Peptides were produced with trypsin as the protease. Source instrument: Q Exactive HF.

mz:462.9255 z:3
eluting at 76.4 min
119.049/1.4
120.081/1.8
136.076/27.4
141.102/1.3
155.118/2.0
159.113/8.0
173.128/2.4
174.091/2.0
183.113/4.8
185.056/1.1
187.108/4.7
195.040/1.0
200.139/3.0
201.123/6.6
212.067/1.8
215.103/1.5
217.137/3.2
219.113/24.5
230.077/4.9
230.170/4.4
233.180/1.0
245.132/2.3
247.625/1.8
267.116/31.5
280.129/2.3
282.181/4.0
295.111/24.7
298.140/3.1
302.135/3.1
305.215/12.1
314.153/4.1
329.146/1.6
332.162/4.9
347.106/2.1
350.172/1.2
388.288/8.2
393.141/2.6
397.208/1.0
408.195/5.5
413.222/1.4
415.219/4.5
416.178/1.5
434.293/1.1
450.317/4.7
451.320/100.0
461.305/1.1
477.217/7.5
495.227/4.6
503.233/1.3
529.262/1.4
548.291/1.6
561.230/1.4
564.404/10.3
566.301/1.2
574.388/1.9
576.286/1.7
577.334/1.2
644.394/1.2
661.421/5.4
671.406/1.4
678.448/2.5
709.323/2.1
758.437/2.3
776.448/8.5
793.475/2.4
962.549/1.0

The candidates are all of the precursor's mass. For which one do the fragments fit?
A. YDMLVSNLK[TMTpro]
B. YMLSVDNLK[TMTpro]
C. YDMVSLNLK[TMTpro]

Option: B; peptide: YMLSVDNLK[TMTpro]. Count the b and y ions that match: 4 for A, 8 for B and 4 for C.

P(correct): 99%
What each peak is:
  451.320 y1 +K[TMTpro]
  564.404 y2 +L
  678.448 y3 +N
  793.475 y4 +D
  295.111 b2 +YM
  408.195 b3 +L
  495.227 b4 +S
  709.323 b6 +VD
  434.293 y1-NH3
  661.421 y3-NH3
  776.448 y4-NH3
  962.549 y6-NH3
  477.217 b4-H2O
  576.286 b5-H2O
  267.116 a2
  159.113 int. SV-CO
  173.128 int. LS-CO
  183.113 int. LS-H2O
  187.108 int. SV
  201.123 int. LS
  215.103 int. VD
  217.137 int. ML-CO
  230.077 int. DN
  245.132 int. ML
  302.135 int. SVD
  314.153 int. MLS-H2O
  329.146 int. VDN
  332.162 int. MLS
  415.219 int. LSVD
  416.178 int. SVDN
  136.076 imm Y
  305.215 cleaved tag